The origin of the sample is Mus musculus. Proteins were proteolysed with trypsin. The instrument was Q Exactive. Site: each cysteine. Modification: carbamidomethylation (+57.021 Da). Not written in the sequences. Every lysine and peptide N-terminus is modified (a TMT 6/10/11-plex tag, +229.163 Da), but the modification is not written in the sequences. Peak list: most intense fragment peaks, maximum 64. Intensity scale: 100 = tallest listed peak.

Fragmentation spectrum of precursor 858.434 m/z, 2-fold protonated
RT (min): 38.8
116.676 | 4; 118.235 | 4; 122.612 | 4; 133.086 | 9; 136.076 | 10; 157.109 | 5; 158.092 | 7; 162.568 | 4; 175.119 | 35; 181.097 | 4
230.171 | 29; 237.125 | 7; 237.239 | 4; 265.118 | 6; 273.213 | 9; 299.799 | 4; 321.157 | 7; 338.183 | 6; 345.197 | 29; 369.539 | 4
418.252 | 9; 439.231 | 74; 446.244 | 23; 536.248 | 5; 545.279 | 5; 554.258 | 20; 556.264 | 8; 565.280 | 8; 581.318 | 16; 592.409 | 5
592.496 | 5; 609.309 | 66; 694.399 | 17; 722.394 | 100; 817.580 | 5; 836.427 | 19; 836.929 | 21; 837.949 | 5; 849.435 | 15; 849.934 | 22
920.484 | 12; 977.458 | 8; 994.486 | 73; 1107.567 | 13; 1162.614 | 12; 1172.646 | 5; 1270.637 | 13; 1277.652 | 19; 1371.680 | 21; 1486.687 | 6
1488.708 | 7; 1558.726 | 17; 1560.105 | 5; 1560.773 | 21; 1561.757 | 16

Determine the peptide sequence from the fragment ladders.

At charge 2+, a precursor m/z of 858.434 gives a neutral mass of 1714.853 Da.

In the y series, reading runs from the C-terminus and begins at water plus a proton (19.018):
y1 175.119: +156.101 = R
y2 338.183: +163.064 = Y
y3 439.231: +101.048 = T
y4 554.258: +115.027 = D
y 994.486: +440.228 = a gap, left open
y 1107.567: +113.081 = L/I
y 1270.637: +163.070 = Y
y 1371.680: +101.043 = T
Interval from the last y ion to the full peptide (MH+): 344.18 = D with the terminal +229.16

For the b series, read from the N-terminus and start from a proton (1.007):
b1 345.197: +344.190 = D with the terminal +229.16
b2 446.244: +101.047 = T
b3 609.309: +163.065 = Y
b4 722.394: +113.085 = L/I
b 1162.614: +440.220 = a gap, left open
b 1277.652: +115.038 = D
The whole peptide (MH+ - H2O) lies 420.20 above the last b ion, matching a gap, left open

Together the steps give DTYL[440.220 Da]DTYR, with each open stretch written as its mass. Leu and Ile weigh the same, so both are written L.

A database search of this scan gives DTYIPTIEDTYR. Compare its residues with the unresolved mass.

440.220 Da is PTIE, whose residues add up to 440.227.
Its calculated mass is 1714.862 Da, and the precursor gives 1714.853.

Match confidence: 99%
Assignments: 136.076 is imm. Y; 157.109 is y1-H2O; 158.092 is y1-NH3; 175.119 is y1; 230.171 is whole tag; 237.125 is int(TY-CO); 265.118 is int(TY); 321.157 is y2-NH3; 338.183 is y2; 345.197 is b1; 418.252 is a2; 439.231 is y3; 446.244 is b2; 536.248 is y4-H2O; 545.279 is y9-H2O++; 554.258 is y4; 556.264 is int(PTIED); 581.318 is a3; 609.309 is b3; 694.399 is a4; 722.394 is b4; 849.435 is precursor-H2O++; 849.934 is precursor-NH3++; 977.458 is y8-NH3; 994.486 is y8; 1107.567 is y9; 1162.614 is b8; 1270.637 is y10; 1277.652 is b9; 1371.680 is y11